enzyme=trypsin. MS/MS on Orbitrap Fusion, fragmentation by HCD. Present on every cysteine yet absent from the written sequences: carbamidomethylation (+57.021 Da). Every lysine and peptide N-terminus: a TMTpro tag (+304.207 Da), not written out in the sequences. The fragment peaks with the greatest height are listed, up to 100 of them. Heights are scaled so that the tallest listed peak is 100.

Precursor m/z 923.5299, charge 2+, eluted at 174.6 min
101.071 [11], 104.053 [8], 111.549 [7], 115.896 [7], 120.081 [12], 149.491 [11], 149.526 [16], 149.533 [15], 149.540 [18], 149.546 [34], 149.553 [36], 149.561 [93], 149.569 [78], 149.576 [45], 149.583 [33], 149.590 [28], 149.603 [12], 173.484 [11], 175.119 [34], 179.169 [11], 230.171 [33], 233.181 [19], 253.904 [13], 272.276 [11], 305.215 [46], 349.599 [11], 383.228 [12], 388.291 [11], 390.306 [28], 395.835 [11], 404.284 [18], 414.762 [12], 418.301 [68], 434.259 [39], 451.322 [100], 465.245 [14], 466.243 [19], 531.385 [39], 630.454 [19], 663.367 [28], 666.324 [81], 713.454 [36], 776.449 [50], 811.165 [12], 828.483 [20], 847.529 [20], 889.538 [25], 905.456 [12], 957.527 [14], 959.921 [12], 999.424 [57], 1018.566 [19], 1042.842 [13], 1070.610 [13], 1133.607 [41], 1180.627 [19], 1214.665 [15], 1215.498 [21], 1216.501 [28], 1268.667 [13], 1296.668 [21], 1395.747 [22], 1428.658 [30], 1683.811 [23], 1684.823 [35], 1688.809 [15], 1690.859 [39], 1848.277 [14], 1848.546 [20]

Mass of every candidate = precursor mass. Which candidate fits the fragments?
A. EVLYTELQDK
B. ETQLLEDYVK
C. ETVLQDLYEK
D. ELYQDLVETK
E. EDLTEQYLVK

Which one? B, ETQLLEDYVK. b and y ions matched in the spectrum: 3 for A, 12 for B, 3 for C, 3 for D and 4 for E.

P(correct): 0.99
Fragment matches:
* 451.32 = y1
* 776.45 = b4
* 305.22 = intact tag
* 1133.61 = b7
* 434.26 = b1
* 713.45 = y3
* 663.37 = b3
* 889.54 = b5
* 1395.75 = b9
* 1296.67 = b8
* 828.48 = y4
* 957.53 = y5
* 1070.61 = y6
* 101.07 = Imm-Q